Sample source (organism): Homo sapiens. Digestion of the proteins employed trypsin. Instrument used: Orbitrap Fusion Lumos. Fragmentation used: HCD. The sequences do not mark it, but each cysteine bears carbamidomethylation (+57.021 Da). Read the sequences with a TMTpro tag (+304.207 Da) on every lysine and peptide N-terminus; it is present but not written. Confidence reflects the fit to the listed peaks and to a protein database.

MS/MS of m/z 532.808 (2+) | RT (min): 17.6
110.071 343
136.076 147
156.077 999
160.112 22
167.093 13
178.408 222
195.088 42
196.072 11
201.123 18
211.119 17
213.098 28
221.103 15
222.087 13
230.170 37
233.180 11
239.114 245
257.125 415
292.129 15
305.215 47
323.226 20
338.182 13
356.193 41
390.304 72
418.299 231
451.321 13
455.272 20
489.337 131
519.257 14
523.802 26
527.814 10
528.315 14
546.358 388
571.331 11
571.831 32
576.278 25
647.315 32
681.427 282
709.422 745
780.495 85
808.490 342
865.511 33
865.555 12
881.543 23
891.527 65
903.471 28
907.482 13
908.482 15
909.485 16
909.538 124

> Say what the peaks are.
156.077: y1 +H
257.125: y2 +T
356.193: y3 +V
519.257: y4 +Y
576.278: y5 +G
647.315: y6 +A
418.299: b1 +I
489.337: b2 +A
546.358: b3 +G
709.422: b4 +Y
808.490: b5 +V
909.538: b6 +T
239.114: y2-H2O
338.182: y3-H2O
891.527: b6-H2O
390.304: a1
681.427: a4
780.495: a5
881.543: a6
523.802: prec-H2O^2+
201.123: int(VT)
292.129: int(AGY)
110.071: imm. H
136.076: imm. Y
305.215: whole tag

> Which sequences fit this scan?
IAGYVTH 0.99